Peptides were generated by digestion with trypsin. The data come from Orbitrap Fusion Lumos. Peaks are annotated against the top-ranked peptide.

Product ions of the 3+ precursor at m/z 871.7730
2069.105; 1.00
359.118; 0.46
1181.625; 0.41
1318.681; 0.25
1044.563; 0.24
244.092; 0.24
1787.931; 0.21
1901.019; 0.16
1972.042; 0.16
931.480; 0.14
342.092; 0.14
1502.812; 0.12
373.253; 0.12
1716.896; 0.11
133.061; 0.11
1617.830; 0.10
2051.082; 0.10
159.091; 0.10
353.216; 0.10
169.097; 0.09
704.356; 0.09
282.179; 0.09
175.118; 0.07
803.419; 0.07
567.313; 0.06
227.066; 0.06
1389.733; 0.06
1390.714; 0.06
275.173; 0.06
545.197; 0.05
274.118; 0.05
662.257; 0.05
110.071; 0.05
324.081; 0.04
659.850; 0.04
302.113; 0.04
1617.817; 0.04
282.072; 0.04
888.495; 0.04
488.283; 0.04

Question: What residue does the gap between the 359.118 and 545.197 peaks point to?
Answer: The gap comes to 186.079. The residue that fits is tryptophan (W), residue mass 186.079.

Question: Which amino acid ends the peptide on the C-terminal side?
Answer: Arginine, written R.

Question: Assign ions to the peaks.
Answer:
175.118: y1 +R
373.253: y3 +VV
488.283: y4 +D
704.356: y6 +SE
803.419: y7 +V
931.480: y8 +Q
1044.563: y9 +L
1181.625: y10 +H
1318.681: y11 +H
659.850: y11 2+
1502.812: y13 +LA
1617.830: y14 +D
1716.896: y15 +V
1787.931: y16 +A
1901.019: y17 +L
1972.042: y18 +A
2069.105: y19 +P
244.092: b2 +DQ
359.118: b3 +D
545.197: b4 +W
2051.082: y19-H2O
227.066: b2-NH3
342.092: b3-NH3
169.097: internal PA
274.118: internal DW-CO
282.179: internal PAL
302.113: internal DW
353.216: internal PALA
567.313: internal PALAVD
110.071: immonium H
159.091: immonium W

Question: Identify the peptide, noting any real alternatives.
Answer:
- DQDWPALAVDLAHHLQVSEDVVR 99%

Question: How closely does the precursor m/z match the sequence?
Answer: Error -0.4 ppm vs. calculated m/z 871.7734.

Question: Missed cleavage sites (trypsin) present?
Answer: Count: 0.

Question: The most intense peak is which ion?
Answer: Ion: y19. m/z: 2069.105. Corresponds to the last 19 residues (PALAVDLAHHLQVSEDVVR), charge 1+.